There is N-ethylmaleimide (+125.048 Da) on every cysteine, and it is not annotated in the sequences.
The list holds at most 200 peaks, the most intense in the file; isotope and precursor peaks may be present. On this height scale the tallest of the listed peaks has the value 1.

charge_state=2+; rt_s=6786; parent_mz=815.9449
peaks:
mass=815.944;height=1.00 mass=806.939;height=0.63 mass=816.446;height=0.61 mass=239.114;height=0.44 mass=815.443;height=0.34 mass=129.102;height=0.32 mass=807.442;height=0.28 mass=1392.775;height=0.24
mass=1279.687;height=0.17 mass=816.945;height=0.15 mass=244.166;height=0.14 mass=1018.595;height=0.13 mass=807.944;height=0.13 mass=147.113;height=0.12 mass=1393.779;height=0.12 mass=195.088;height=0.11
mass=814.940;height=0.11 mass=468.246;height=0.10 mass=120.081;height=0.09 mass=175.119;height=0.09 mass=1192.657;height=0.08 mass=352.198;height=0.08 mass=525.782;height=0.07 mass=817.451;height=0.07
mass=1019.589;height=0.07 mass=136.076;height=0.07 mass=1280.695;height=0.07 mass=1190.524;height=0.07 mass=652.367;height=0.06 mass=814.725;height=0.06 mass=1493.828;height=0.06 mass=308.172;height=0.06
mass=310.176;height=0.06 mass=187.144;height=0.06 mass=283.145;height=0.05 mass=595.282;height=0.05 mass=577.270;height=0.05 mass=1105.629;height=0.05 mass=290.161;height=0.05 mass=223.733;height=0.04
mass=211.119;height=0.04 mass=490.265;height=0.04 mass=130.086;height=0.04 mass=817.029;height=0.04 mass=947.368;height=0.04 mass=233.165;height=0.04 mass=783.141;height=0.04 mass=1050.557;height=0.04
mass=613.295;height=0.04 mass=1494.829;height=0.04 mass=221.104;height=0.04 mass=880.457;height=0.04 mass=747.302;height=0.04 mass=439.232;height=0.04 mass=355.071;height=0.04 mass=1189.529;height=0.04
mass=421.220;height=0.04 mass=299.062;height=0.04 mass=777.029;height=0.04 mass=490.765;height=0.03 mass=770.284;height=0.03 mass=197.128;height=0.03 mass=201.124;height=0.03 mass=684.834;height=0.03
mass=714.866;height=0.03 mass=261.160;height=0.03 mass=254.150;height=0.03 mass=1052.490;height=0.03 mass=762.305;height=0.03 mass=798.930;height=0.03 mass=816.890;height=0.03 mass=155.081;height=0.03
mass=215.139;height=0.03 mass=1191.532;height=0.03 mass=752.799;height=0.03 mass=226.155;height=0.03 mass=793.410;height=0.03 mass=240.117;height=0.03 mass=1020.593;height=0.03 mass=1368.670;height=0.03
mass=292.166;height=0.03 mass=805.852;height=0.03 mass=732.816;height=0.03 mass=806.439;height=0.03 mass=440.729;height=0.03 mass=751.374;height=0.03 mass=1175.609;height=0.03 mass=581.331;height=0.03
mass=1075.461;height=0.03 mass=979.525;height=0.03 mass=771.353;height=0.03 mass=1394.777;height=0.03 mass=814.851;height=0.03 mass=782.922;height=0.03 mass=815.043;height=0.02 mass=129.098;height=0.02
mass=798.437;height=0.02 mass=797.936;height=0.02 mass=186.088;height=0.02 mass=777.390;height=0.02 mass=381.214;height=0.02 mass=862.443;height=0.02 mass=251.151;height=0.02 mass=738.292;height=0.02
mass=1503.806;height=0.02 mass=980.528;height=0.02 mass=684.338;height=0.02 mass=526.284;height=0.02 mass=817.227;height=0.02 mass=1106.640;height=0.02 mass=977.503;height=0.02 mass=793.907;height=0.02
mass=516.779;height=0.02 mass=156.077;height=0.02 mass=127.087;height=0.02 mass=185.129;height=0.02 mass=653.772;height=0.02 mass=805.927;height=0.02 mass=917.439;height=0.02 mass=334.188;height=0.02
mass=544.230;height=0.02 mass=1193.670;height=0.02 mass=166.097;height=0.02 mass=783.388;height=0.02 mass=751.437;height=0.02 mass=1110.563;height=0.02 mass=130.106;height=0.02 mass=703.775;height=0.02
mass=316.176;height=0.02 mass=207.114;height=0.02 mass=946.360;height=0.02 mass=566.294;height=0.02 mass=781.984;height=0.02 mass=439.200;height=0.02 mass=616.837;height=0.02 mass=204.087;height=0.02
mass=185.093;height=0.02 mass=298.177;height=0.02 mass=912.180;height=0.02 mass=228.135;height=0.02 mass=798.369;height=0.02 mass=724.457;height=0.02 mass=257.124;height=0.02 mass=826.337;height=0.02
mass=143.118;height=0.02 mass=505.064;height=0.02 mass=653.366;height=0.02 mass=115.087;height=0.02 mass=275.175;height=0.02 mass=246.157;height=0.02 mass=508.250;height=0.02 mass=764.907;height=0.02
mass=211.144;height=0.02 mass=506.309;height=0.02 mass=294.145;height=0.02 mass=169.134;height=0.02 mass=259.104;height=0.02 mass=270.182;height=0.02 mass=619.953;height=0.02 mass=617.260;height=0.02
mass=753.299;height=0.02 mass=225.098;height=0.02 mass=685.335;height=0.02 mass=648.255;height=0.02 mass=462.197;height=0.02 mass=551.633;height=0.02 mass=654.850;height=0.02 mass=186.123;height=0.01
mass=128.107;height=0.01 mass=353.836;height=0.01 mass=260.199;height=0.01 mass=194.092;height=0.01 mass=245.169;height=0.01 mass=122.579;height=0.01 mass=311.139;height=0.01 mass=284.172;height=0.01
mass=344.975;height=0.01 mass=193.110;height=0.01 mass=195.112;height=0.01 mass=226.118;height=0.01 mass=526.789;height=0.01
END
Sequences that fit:
- HTISSSPAVVAISAYK - 0.99
Calculated monoisotopic mass: 1629.8726 Da | Error: +1.6 ppm | Explained intensity: 64% | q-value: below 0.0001 | Protein match: Cleavage and polyadenylation specificity factor subunit 1 (Cpsf160, Q9V726) | Residues: 692-707 | Protein's organism: Drosophila melanogaster | Order not fixed by the main ion series: P7-V9
Fragment assignments: 129.102 -> y1-H2O, 130.086 -> y1-NH3, 130.106 -> y1-H2O M+1, 136.076 -> imm Y, 147.113 -> y1, 185.093 -> internal-SP, 185.129 -> internal-AI, 187.144 -> internal-TI-CO, 197.128 -> internal-TI-H2O, 201.124 -> internal-IS, 211.119 -> a2, 215.139 -> internal-TI, 221.104 -> b2-H2O, 239.114 -> b2, 240.117 -> b2 M+1, 270.182 -> internal-AVV, 292.166 -> y2-H2O, 310.176 -> y2, 334.188 -> b3-H2O, 352.198 -> b3, 381.214 -> y3, 421.220 -> b4-H2O, 439.232 -> b4, 440.729 -> b9 2+, 468.246 -> y4, 490.265 -> b10 2+, 490.765 -> b10 2+ M+1, 508.250 -> b5-H2O, 516.779 -> b11-H2O 2+, 525.782 -> b11 2+, 526.284 -> b11 2+ M+1, 526.789 -> b11 2+ M+2, 581.331 -> y5, 595.282 -> b6-H2O, 613.295 -> b6, 616.837 -> b13-H2O 2+, 652.367 -> y6, 653.366 -> y6 M+1, 751.437 -> y7, 806.939 -> p-H2O 2+, 807.442 -> p-H2O 2+ M+1, 807.944 -> p-H2O 2+ M+2, 815.944 -> p 2+, 816.446 -> p 2+ M+1, 816.945 -> p 2+ M+2, 817.451 -> p 2+ M+3, 862.443 -> b9-H2O, 880.457 -> b9, 979.525 -> b10, 980.528 -> b10 M+1, 1018.595 -> y10, 1019.589 -> y10 M+1, 1020.593 -> y10 M+2, 1050.557 -> b11, 1105.629 -> y11, 1106.640 -> y11 M+1, 1192.657 -> y12, 1193.670 -> y12 M+1, 1279.687 -> y13, 1280.695 -> y13 M+1, 1392.775 -> y14, 1393.779 -> y14 M+1, 1394.777 -> y14 M+2, 1493.828 -> y15, 1494.829 -> y15 M+1

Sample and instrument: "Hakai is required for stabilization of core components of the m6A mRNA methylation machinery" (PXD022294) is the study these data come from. Source organism: Drosophila melanogaster. Conditions of this sample: strain: S2R+; material: cells; genotype: control knockdown (lacZ dsRNA). Digestion enzyme: trypsin. Peptides were fragmented with HCD and the spectra were recorded on Q Exactive Plus.